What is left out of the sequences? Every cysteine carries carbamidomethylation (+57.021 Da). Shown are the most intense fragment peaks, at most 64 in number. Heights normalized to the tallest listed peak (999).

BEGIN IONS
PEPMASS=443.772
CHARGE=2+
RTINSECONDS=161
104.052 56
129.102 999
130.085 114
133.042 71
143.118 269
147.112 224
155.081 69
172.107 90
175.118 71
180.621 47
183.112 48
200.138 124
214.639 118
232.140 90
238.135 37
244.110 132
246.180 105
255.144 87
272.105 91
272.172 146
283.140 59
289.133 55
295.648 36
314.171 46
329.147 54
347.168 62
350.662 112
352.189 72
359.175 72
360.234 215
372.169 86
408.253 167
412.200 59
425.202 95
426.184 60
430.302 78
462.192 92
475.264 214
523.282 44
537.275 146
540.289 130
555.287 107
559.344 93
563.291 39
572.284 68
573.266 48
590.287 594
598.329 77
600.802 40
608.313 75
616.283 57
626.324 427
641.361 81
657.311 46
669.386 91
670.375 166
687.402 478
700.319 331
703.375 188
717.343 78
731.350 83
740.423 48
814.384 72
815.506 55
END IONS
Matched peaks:
129.102  y1-H2O
130.085  y1-NH3
147.112  y1
183.112  b2-NH3
200.138  b2
246.180  y2
314.171  int(EAL)
329.147  int(QEA)
408.253  y7++
430.302  y4
559.344  y5
641.361  b6
669.386  y6-H2O
670.375  y6-NH3
687.402  y6
740.423  b7
815.506  y7
ID: AKQEALVK (0.99)
Formula: C39H71N11O12
Calculated monoisotopic mass: 885.5284 Da
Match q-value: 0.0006
Neutral mass: 885.529 Da
Order not fixed by the main ion series: A5-L6

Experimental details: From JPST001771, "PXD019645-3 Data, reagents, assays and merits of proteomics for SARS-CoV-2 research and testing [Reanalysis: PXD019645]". Experimental condition: material: cells. The sample was digested using trypsin. Source instrument: Orbitrap Fusion Lumos.